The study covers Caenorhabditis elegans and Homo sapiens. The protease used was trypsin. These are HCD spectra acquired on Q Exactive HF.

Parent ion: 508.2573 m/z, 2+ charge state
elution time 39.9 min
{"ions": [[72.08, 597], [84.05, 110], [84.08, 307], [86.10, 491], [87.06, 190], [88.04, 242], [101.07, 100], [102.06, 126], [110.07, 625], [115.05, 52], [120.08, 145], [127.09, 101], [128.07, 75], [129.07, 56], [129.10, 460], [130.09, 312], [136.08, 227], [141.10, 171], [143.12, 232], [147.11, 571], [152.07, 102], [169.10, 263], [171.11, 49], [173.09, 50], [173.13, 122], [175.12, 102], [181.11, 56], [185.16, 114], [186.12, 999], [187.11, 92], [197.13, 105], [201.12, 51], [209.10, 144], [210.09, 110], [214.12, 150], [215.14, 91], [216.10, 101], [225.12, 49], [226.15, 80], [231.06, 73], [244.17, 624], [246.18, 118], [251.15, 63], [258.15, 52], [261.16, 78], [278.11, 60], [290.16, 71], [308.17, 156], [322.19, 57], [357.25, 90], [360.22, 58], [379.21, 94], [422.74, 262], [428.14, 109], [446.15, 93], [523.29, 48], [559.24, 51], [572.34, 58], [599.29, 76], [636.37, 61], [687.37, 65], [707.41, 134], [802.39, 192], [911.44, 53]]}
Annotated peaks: 186.12 a2, 244.17 y2, 72.08 imm(V), 147.11 y1, 86.10 imm(L/I), 129.10 y1-18, 130.09 y1-17, 84.08 imm(K-17), 88.04 imm(D), 802.39 y7, 87.06 a1, 214.12 b2, 84.05 imm(Q-17), 216.10 int(SQ), 101.07 imm(Q), 446.15 int(DDSQ), 357.25 y3, 226.15 y2-18, 231.06 int(DD), 687.37 y6, 572.34 y5
Candidate peptides:
1. NVDDSQLPK (0.99)
Molecular formula: C42H70N12O17
Calculated monoisotopic mass: 1014.4982 Da
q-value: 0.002
From protein: Rho-associated protein kinase let-502 (let-502, P92199)
Position in protein: 1016-1024
Residues whose order the peaks leave open: N1-V2, S5-Q6
Likely co-fragmented peptide: AVHALYNVK/2 at m/z 507.79, with 171.11 b2, 246.18 y2, 308.17 b3, 360.22 y3, 379.21 b4, 523.29 y4, 636.37 y5, 707.41 y6